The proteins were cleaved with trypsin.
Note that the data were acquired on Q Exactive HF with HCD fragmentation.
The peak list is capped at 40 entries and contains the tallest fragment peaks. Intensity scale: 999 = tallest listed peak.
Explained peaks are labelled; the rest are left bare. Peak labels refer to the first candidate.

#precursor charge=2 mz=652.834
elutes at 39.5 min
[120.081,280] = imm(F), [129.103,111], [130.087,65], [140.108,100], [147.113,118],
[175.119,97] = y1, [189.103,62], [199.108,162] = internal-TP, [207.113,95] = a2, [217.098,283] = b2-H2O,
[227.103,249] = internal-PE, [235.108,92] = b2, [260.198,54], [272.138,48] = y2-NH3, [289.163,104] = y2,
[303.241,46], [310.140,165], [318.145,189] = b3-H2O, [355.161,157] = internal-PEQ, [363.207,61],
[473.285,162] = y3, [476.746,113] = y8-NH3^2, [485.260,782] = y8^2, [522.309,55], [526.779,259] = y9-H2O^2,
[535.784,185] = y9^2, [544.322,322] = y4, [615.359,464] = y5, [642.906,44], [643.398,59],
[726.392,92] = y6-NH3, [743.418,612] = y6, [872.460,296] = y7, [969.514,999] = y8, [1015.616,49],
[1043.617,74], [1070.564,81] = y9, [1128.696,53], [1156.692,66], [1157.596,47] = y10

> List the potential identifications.
FSTPEQAAK(+56.03)NR
Certainty: probable

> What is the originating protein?
Heterogeneous nuclear ribonucleoprotein L (HNRNPL, P14866), residues 485 to 495.

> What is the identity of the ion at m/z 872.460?
For m/z 872.460, the assignment is y7: the last 7 residues (EQAAKNR), charge 1+.

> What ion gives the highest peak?
m/z 969.514 is y8: the last 8 residues (PEQAAKNR), charge 1+.